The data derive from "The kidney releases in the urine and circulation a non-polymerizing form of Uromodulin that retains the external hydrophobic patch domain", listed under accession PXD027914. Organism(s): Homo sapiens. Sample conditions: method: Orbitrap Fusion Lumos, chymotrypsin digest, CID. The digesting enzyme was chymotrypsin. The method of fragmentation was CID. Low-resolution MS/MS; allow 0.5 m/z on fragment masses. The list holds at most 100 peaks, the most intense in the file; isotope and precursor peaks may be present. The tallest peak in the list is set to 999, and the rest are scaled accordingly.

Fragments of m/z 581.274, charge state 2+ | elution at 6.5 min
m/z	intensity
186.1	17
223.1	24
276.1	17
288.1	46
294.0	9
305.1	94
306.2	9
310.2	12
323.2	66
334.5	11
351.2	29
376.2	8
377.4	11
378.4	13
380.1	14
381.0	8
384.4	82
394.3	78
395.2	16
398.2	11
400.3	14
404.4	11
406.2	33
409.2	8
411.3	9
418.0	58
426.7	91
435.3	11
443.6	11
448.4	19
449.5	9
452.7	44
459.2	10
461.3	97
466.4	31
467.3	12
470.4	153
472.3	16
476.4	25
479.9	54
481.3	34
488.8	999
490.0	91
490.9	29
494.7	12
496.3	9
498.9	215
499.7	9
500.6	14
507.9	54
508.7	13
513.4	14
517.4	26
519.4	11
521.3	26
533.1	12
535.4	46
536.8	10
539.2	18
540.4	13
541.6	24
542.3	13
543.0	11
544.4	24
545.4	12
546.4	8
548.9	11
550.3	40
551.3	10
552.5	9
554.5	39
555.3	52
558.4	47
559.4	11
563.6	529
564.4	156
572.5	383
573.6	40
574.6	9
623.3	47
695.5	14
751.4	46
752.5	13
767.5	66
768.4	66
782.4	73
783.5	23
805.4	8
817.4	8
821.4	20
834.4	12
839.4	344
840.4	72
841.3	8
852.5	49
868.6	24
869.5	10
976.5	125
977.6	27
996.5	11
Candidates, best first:
- GQHGSRQTSGF, 0.99
PTMs: none; Formula: C47H72N18O17; Monoisotopic mass: 1160.5323 Da; Share of listed intensity explained: 55%; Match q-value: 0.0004; From protein: Filaggrin-2 (FLG2, Q5D862); Taxon: Homo sapiens
Assignments: 223.1 (y2), 782.4 (y7), 839.4 (y8), 976.5 (y9), 488.8 (y9(2+)), 323.2 (b3), 623.3 (b6), 751.4 (b7), 852.5 (b8), 426.7 (b8(2+)), 470.4 (b9(2+)), 498.9 (b10(2+)), 521.3 (y5-H2O), 821.4 (y8-H2O), 305.1 (b3-H2O), 461.3 (b9-H2O(2+)), 572.5 (precursor-H2O(2+)), 752.5 (b7 M+1), 783.5 (y7 M+1), 840.4 (y8 M+1), 977.6 (y9 M+1)